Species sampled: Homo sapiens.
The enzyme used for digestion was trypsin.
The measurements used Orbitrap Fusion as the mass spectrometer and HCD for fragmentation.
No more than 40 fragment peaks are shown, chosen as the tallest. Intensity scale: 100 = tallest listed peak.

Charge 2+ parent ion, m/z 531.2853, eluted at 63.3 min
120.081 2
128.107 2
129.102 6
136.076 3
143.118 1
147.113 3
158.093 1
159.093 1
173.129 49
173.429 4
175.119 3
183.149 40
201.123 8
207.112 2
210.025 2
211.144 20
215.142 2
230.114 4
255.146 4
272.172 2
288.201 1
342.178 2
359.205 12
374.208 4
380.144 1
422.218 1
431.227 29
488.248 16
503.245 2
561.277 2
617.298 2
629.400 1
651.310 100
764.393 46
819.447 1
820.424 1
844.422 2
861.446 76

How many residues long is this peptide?
9 amino acid residues.

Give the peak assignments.
175.119 -> y1, 272.172 -> y2, 359.205 -> y3, 488.248 -> y4, 651.310 -> y5, 764.393 -> y6, 861.446 -> y7, 431.227 -> y7²⁺, 201.123 -> b2, 158.093 -> y1-NH3, 255.146 -> y2-NH3, 342.178 -> y3-NH3, 844.422 -> y7-NH3, 422.218 -> y7-H2O²⁺, 173.129 -> a2, 183.149 -> internal-PL-CO, 211.144 -> internal-PL, 374.208 -> internal-PLY, 380.144 -> internal-YES, 136.076 -> Y immonium

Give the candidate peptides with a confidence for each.
TVPLYESPR (99%)

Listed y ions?
y1, y2, y3, y4, y5, y6 and y7.

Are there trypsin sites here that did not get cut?
It has none.

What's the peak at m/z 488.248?
At m/z 488.248: y4, corresponding to the last 4 residues (ESPR), charge 1+.